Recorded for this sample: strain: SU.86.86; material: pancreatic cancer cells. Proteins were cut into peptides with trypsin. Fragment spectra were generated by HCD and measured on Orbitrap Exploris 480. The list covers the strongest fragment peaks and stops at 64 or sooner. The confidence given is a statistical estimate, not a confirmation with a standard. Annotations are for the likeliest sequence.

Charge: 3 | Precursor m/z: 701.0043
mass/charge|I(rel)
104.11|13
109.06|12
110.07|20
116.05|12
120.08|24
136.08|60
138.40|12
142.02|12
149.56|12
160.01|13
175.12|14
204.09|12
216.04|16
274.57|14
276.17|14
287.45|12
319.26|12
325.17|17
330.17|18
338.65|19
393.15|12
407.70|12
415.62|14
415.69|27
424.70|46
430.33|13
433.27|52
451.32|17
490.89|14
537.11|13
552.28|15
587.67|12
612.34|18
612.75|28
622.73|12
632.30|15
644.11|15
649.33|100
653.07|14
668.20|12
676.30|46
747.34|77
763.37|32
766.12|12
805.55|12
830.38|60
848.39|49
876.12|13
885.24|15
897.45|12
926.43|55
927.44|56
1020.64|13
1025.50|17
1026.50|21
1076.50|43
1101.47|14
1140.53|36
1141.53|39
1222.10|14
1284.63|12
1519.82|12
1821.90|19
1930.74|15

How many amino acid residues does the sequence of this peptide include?
Its length is 14 residues.

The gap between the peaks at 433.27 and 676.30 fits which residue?
They sit 243.03 apart, and that matches tyrosine (Y) with phosphorylation (residue mass 243.03).

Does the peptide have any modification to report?
Yes. Present: a TMTpro tag on the N-terminus and phosphorylation on Y2.

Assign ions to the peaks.
175.12 y1 +R
276.17 y2 +T
552.28 y4 +FE
649.33 y5 +P
325.17 y5++
763.37 y6 +N
926.43 y7 +Y
1025.50 y8 +V
1140.53 y9 +D
433.27 b1 +[+304.2071]-Q
676.30 b2 +Y[+79.9663]
747.34 b3 +A
848.39 b4 +T
1076.50 b6 +LD
632.30 y5-NH3
830.38 b4-H2O
330.17 int(TLD)
120.08 F immonium
136.08 Y immonium
216.04 Y(ph) immonium
927.44 y7 iso1
1026.50 y8 iso1
1141.53 y9 iso1

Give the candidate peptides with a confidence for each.
* [+304.2071]-QY[+79.9663]ATLDVYNPFETR (0.99)

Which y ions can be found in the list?
y1, y2, y4, y5, y6, y7, y8 and y9.

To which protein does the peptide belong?
Secretory carrier-associated membrane protein 3 (SCAMP3, O14828), residues 34 to 47.